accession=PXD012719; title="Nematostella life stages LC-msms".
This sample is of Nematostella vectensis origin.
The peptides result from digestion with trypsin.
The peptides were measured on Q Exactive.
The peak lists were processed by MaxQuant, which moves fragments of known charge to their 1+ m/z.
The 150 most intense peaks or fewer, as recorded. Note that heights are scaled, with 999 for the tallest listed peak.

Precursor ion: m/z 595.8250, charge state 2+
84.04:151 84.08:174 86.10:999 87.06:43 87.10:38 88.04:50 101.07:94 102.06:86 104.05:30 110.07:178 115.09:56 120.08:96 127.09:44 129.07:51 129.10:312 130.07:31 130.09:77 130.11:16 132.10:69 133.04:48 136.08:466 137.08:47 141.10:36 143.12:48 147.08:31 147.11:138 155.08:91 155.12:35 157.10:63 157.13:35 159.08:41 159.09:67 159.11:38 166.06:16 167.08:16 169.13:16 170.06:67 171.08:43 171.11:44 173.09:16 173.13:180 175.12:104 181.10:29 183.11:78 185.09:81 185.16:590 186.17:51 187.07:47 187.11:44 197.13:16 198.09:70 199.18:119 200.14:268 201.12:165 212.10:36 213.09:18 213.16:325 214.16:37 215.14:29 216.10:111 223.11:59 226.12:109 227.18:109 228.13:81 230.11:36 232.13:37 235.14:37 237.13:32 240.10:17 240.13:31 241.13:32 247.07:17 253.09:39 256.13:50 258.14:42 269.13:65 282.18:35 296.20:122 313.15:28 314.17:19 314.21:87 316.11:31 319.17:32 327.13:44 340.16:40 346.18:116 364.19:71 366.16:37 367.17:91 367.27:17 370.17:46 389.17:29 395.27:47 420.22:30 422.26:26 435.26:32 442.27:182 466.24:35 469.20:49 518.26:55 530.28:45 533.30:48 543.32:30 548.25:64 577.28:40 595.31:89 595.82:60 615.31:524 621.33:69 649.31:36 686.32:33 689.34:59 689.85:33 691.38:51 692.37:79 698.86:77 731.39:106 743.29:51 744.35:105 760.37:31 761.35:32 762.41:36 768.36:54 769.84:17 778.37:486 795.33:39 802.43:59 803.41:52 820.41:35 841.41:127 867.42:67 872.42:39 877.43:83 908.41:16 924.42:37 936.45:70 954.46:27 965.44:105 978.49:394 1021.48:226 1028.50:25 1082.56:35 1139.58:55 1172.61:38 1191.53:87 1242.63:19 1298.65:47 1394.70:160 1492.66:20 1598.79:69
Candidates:
1. IVTVYPGNAEK - 0.99
Modifications: none
Order not fixed by the main ion series: I1-V2, G7-E10
Labelled peaks: Imm-E-H2O 84.04 | Imm-K-NH3 84.08 | Imm-L/I 86.10 | Imm-N 87.06 | Imm-L/I M+1 87.10 | Imm-E 102.06 | internal PG-CO 127.09 | y1-H2O 129.10 | y1-NH3 130.09 | y1-H2O M+1 130.11 | Imm-Y 136.08 | Imm-Y M+1 137.08 | y1 147.11 | internal PG 155.08 | internal VT-CO 173.13 | internal VT-H2O 183.11 | a2 185.16 | a2 M+1 186.17 | internal VT 201.12 | b2 213.16 | b2 M+1 214.16 | y2-H2O 258.14 | internal PGN 269.13 | b3-H2O 296.20 | b3 314.21 | internal PGNA 340.16 | internal TVY-H2O 346.18 | internal TVY 364.19 | b4-H2O 395.27 | internal PGNAE 469.20 | y5 518.26 | y10-H2O++ 530.28 | parent++ 595.82 | y6 615.31 | y7-H2O 760.37 | y7-NH3 761.35 | y7 778.37 | y8 877.43 | y9 978.49